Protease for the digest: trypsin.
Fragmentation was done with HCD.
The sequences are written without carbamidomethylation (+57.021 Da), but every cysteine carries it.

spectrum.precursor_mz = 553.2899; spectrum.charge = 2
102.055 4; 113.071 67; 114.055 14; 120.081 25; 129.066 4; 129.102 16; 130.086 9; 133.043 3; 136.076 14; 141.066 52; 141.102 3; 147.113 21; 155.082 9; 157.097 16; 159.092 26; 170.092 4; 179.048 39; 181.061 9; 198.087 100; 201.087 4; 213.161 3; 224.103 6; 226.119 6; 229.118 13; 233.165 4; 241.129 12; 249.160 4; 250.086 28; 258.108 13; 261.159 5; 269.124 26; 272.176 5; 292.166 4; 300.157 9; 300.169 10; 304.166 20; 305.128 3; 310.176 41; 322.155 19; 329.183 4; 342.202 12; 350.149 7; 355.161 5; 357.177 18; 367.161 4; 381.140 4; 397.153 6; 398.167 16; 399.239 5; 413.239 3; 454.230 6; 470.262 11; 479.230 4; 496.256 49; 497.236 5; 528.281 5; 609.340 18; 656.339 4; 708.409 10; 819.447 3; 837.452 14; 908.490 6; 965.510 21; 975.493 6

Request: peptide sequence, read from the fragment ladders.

For precursor m/z 553.2899 and charge 2+: neutral mass 1104.565 Da.

y ladder, starting at 19.018 for water plus a proton, read from the C-terminus:
y1 147.113: +128.095 = K
y2 310.176: +163.063 = Y
y3 496.256: +186.080 = W
y4 609.340: +113.084 = L/I
y5 708.409: +99.069 = V
y6 837.452: +129.043 = E
y7 908.490: +71.038 = A
y8 965.510: +57.020 = G
Taking the last y ion from MH+ leaves 140.06 = P with the terminal +43.01

b ions in order from the N-terminus, measured from a proton (1.007):
b1 141.066: +140.059 = P with the terminal +43.01
b2 198.087: +57.021 = G
b3 269.124: +71.037 = A
b4 398.167: +129.043 = E
b5 497.236: +99.069 = V

The match is (+43.01)-PGAEVIWYK (calculated mass 1104.560 Da). The mass differences alone cannot distinguish L from I.

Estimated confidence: near certain
Marked peaks: 102.055 is imm E, 113.071 is a1, 129.066 is internal GA, 129.102 is y1-H2O, 130.086 is y1-NH3, 136.076 is imm Y, 141.066 is b1, 147.113 is y1, 159.092 is imm W, 170.092 is a2, 198.087 is b2, 201.087 is internal AE, 213.161 is internal VI, 229.118 is internal EV, 241.129 is a3, 258.108 is internal GAE, 269.124 is b3, 272.176 is internal IW-CO, 292.166 is y2-H2O, 300.157 is internal AEV, 300.169 is internal IW, 310.176 is y2, 322.155 is internal WY-CO, 342.202 is internal EVI, 350.149 is internal WY, 357.177 is internal GAEV, 398.167 is b4, 399.239 is internal VIW, 413.239 is internal AEVI, 479.230 is b5-H2O, 496.256 is y3, 497.236 is b5, 528.281 is internal EVIW, 609.340 is y4, 708.409 is y5, 819.447 is y6-H2O, 837.452 is y6, 908.490 is y7, 965.510 is y8